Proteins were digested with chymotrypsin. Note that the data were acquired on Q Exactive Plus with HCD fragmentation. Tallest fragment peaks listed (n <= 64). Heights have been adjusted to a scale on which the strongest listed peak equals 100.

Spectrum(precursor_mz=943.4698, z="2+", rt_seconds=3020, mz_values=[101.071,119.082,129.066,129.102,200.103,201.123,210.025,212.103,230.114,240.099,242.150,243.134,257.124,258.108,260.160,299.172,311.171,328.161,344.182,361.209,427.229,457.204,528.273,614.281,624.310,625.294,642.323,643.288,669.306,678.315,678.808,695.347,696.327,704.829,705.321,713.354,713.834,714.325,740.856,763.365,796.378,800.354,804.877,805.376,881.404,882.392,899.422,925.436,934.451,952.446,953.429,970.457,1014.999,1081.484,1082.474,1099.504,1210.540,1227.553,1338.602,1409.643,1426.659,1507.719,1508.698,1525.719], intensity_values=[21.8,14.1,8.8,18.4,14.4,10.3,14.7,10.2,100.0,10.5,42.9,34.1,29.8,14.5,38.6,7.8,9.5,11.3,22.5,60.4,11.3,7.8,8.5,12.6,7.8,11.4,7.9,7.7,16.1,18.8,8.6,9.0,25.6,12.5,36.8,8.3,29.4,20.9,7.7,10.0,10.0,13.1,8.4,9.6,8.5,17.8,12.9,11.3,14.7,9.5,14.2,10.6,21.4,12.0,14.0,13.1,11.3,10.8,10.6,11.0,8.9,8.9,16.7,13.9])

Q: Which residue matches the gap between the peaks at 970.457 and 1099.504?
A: A residue mass of 129.043, that of glutamate (E), matches the observed gap of 129.047.

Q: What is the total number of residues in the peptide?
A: 18 residues.

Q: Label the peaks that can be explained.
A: y2 +QL 260.160, y3 +T 361.209, b2 +QQ 257.124, b5 +KEQ 642.323, b6 +A 713.354, b8 +GE 899.422, b9 +A 970.457, b10 +E 1099.504, b12 +GA 1227.553, b12++ 614.281, b13++ +Q 678.315, b14 +A 1426.659, b14++ 713.834, b15 +V 1525.719, b15++ 763.365, y2-H2O 242.150, y2-NH3 243.134, y3-NH3 344.182, b2-NH3 240.099, b5-H2O 624.310, b5-NH3 625.294, b6-H2O 695.347, b6-NH3 696.327, b8-H2O 881.404, b8-NH3 882.392, b9-H2O 952.446, b9-NH3 953.429, b10-H2O 1081.484, b10-NH3 1082.474, b12-NH3 1210.540, b13-NH3 1338.602, b13-H2O++ 669.306, b14-NH3 1409.643, b14-H2O++ 704.829, b14-NH3++ 705.321, b15-H2O 1507.719, b15-NH3 1508.698, b16-H2O++ 804.877, b16-NH3++ 805.376, a1 101.071, precursor-H2O++ 934.451, AG internal 129.066, QA internal 200.103, VT internal 201.123, TQ-H2O internal 212.103, TQ internal 230.114, EQ internal 258.108, QAV internal 299.172, GAQA internal 328.161

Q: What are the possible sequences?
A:
1) QQKEQAGEAEGAQAVTQL 99%

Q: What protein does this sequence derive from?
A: AP-3 complex subunit delta-1 (AP3D1, O14617), residues 535 to 552.